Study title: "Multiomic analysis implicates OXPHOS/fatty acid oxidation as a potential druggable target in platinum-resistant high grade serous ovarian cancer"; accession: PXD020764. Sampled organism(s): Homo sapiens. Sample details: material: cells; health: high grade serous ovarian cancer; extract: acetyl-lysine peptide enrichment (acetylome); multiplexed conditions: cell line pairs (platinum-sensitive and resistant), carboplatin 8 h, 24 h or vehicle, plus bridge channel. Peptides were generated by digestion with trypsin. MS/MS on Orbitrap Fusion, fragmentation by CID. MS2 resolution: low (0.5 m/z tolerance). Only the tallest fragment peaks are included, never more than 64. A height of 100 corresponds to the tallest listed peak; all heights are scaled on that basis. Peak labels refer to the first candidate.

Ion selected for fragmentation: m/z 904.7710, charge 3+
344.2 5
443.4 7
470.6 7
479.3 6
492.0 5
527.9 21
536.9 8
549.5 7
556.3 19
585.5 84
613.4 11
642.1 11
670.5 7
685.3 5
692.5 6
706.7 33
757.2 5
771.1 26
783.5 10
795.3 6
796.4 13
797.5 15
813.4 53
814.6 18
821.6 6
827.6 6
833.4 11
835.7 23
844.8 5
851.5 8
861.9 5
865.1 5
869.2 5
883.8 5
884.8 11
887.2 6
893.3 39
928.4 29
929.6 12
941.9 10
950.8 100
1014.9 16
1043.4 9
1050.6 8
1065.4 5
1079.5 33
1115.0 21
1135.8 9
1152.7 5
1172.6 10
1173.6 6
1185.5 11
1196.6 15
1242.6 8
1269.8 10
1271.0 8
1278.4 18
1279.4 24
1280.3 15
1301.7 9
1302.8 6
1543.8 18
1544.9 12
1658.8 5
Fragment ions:
556.3 y4
685.3 y5
813.4 y6
928.4 y7
1043.4 y8
1172.6 y9
1301.7 y10
1658.8 y13
1050.6 y17^2
1135.8 y18^2
1185.5 y19^2
344.2 b1
443.4 b2
613.4 b3
670.5 b4
783.5 b5
470.6 b6^2
527.9 b7^2
642.1 b9^2
706.7 b10^2
771.1 b11^2
835.7 b12^2
893.3 b13^2
950.8 b14^2
1014.9 b15^2
1079.5 b16^2
1115.0 b17^2
1269.8 b19^2
795.3 y6-H2O
796.4 y6-NH3
1152.7 b8-NH3
585.5 b8^2 or a3
929.6 y7 13C
1173.6 y9 13C
1302.8 y10 13C
Peptide: (tmt)-NVK(ac)GIRDDIEEEDDQEAYFR
Probability: 99%
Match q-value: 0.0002
Measured neutral mass: 2711.291 Da
Order taken from the database: D8-I9, Y18-F19